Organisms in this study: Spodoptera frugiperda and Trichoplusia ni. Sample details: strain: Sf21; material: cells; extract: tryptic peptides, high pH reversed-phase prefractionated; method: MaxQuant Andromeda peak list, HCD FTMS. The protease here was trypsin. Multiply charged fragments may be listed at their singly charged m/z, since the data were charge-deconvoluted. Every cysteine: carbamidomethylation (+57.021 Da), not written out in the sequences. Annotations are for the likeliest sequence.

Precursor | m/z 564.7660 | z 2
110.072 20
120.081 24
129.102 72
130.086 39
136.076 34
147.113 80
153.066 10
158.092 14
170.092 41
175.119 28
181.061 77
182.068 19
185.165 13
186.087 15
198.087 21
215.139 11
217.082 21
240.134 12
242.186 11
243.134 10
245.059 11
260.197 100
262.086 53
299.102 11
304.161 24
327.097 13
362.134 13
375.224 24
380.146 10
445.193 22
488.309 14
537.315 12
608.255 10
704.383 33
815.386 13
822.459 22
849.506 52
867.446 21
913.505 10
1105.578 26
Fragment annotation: 129.102 y1-H2O | 130.086 y1-NH3 | 136.076 Imm-Y | 147.113 y1 | 198.087 b2-CH4SO | 242.186 y2-H2O | 245.059 b2-NH3 | 260.197 y2 | 262.086 b2 | 362.134 int YSE-H2O | 375.224 y3 | 380.146 int YSE | 445.193 int SEID | 488.309 y4 | 704.383 y6 | 867.446 y7
Candidates, best first:
#1 NM[Oxidation]YSEIDIK - 99%
Modified residues: oxidation on M2
Mass error: +0.5 ppm
Share of listed intensity explained: 52%
Measured neutral mass: 1127.517 Da
Residues whose order the peaks leave open: N1-M2, S4-E5